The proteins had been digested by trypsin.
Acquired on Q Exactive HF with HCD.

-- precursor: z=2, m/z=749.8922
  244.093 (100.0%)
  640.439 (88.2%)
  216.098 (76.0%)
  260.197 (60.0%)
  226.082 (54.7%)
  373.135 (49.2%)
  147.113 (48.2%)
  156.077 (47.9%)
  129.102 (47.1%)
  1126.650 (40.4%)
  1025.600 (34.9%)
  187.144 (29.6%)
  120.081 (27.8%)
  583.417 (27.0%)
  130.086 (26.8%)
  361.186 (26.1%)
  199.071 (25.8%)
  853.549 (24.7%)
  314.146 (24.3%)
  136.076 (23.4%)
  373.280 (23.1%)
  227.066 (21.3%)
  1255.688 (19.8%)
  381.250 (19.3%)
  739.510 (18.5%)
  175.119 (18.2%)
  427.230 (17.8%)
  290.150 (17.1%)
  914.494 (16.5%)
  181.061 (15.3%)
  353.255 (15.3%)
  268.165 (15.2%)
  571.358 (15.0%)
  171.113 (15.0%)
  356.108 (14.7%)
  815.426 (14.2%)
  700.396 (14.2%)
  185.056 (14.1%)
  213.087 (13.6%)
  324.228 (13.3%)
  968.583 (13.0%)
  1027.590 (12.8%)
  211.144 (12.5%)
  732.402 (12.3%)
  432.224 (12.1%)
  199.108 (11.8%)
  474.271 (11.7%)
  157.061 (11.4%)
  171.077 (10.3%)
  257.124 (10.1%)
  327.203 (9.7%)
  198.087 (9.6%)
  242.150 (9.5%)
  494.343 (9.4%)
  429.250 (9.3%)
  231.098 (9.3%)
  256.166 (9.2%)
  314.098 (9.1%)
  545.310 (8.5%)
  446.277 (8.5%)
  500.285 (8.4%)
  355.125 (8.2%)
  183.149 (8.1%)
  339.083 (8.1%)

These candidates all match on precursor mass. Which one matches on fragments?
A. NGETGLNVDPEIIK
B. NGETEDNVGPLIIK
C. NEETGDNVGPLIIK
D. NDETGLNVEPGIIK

C fits best. For the b and y ions, the match counts are 3 for A, 8 for B, 13 for C and 3 for D.

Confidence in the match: high, 99%
Ion assignments:
  244.093 b2
  640.439 y6
  216.098 a2
  260.197 y2
  226.082 b2-H2O
  373.135 b3
  147.113 y1
  129.102 y1-H2O
  1126.650 y11
  1025.600 y10
  583.417 y5
  130.086 y1-NH3
  853.549 y8
  373.280 y3
  227.066 b2-NH3
  1255.688 y12
  381.250 internal GPLI
  739.510 y7
  268.165 internal GPL
  356.108 b3-NH3
  213.087 internal ET-H2O
  324.228 internal PLI
  968.583 y9
  211.144 internal PL
  231.098 internal ET
  355.125 b3-H2O
  183.149 internal PL-CO